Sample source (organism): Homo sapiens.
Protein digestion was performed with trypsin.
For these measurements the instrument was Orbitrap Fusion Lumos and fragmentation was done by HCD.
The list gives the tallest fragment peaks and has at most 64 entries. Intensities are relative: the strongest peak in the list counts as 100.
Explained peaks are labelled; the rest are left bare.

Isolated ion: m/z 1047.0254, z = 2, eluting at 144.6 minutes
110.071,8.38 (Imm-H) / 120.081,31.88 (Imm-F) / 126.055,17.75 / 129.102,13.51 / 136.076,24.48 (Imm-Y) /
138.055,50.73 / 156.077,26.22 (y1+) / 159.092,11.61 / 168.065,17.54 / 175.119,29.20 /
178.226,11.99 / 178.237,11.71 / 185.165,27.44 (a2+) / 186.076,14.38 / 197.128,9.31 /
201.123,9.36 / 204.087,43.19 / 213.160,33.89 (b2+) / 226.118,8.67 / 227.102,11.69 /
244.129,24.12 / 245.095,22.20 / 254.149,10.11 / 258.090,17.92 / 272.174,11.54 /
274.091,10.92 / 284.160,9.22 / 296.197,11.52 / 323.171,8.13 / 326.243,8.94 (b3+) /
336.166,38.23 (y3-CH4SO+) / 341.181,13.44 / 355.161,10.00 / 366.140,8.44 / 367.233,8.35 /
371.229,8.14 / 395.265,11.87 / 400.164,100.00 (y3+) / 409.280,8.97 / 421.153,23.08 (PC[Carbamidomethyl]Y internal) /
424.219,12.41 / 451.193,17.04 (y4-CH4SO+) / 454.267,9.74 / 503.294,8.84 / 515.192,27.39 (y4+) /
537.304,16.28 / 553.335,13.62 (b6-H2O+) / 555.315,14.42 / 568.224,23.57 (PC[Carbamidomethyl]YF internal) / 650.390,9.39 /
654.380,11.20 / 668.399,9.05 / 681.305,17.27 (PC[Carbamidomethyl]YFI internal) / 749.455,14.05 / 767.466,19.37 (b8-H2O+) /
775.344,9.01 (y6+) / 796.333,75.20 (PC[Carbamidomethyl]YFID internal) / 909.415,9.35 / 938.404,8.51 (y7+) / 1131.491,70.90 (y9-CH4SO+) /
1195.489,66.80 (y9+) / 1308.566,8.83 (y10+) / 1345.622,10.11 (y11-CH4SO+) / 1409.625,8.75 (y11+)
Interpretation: VLLGTSLTIPC[Carbamidomethyl]YFIDPM[Oxidation]H
Match probability: 0.70
Close rivals: VLLGTSLTIPC[Carbamidomethyl]YFIDP[Oxidation]MH, 0.25
Positional isomers that this scan does not fully resolve.
Protein match: Aggrecan core protein (ACAN, P16112)
Protein positions: 41-58
Organism: Homo sapiens
Measured neutral mass: 2092.036 Da